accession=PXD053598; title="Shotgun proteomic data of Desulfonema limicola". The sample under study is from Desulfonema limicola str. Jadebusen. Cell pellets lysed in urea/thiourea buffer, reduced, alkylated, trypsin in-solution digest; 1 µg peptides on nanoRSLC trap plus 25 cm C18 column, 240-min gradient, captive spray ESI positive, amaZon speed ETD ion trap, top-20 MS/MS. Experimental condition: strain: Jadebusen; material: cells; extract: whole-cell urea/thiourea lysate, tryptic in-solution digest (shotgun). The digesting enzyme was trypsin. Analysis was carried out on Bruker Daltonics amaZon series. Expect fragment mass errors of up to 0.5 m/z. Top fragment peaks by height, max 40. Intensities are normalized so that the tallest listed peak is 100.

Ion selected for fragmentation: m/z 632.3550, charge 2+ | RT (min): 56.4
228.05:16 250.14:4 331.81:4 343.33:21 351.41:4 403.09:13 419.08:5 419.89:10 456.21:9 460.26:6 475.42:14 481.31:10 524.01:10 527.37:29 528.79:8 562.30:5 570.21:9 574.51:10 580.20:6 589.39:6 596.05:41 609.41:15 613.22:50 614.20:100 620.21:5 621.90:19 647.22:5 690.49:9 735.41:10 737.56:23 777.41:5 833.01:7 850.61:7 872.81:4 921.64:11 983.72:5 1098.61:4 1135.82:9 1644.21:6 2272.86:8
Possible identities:
- KVDAIYVTAQR - 0.99
Modifications: none
Elemental formula: C56H94N16O17
Theoretical neutral mass: 1262.6983 Da
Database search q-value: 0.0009
Source protein: ABC transporter, solute-binding protein (dnl_38540, A0A975B9Z1)
Protein's organism: Desulfonema limicola
Residues the ladder does not order: V2-D3, T8-A9, Q10-R11
Fragment assignments:
  475.42 y4+
  574.51 y5+
  737.56 y6+
  850.61 y7+
  921.64 y8+
  1135.82 y10+
  343.33 b3+
  527.37 b5+
  690.49 b6+
  481.31 b9++